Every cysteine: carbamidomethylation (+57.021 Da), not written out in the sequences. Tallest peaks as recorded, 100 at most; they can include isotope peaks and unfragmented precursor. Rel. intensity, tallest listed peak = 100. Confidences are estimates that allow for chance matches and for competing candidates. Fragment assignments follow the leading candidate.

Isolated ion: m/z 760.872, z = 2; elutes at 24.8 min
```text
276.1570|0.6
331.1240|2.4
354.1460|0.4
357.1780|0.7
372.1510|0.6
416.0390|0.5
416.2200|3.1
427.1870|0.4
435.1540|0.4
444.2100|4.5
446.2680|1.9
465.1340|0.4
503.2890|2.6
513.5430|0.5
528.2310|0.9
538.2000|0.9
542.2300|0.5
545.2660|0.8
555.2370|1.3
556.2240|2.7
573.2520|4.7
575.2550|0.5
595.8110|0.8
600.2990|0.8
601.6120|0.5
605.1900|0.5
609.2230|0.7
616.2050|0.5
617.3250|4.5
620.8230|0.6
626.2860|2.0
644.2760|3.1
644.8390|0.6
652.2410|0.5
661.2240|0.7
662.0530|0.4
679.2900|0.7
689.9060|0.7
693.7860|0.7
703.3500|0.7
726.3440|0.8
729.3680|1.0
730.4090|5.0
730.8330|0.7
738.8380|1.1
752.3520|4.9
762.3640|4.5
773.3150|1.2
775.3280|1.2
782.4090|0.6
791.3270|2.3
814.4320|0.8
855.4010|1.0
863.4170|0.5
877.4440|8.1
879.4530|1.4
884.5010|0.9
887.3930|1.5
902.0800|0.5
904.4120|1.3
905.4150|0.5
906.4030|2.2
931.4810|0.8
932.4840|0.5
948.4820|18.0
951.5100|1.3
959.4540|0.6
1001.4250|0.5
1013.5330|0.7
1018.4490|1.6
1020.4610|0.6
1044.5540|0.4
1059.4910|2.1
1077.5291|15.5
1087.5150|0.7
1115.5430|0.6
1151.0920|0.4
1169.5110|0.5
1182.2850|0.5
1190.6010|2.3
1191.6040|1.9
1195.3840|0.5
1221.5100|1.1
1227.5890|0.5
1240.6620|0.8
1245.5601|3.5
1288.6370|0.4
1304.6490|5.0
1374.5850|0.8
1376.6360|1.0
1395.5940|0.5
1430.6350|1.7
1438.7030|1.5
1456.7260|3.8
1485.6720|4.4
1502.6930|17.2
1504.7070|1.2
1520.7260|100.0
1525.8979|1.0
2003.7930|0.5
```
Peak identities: 276.1570 is y2 | 446.2680 is y4 | 503.2890 is y5 | 617.3250 is y6 | 730.4090 is y7 | 877.4440 is y8 | 948.4820 is y9 | 1077.5291 is y10 | 1190.6010 is y11 | 595.8110 is y11(2+) | 1304.6490 is y12 | 331.1240 is b3 | 444.2100 is b4 | 573.2520 is b5 | 644.2760 is b6 | 791.3270 is b7 | 904.4120 is b8 | 1018.4490 is b9 | 1245.5601 is b12 | 600.2990 is y6-17 | 427.1870 is b4-17 | 555.2370 is b5-18 | 556.2240 is b5-17 | 626.2860 is b6-18 | 773.3150 is b7-18 | 887.3930 is b8-17 | 1001.4250 is b9-17 | 1227.5890 is b12-18 | 752.3520 is p-17(2+) | 1520.7260 is p | 357.1780 is internal NLE | 905.4150 is b8 13C | 1191.6040 is y11 13C
Sequences that fit:
1. TDNLEAM[Oxidation]LNGGLEK	0.99
Modifications: oxidation on M7 | Molecular formula: C62H105N17O25S | Calculated monoisotopic mass: 1519.7188 Da | Explained intensity: 72% | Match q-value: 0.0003 | Order not fixed by the main ion series: T1-D2, G11-L12, E13-K14

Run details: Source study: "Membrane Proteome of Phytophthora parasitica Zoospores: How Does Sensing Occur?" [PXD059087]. This sample is of Phytophthora nicotianae origin. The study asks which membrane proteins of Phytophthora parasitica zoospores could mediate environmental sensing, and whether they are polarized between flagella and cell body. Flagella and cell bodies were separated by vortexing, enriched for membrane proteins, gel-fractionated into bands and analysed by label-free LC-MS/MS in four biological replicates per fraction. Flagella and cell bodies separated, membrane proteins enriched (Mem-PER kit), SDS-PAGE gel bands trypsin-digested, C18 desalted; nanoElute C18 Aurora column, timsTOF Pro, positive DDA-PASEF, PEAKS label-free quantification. The sample: material: zoospore cell body membrane fraction; time: zoospore stage; medium: V8 liquid medium, then 2% water agar for 7 days, zoospores released in water; extract: membrane-enriched (Mem-PER), SDS-PAGE gel band in-gel tryptic digest. Proteins were subjected to digestion with trypsin. Instrument used: timsTOF Pro.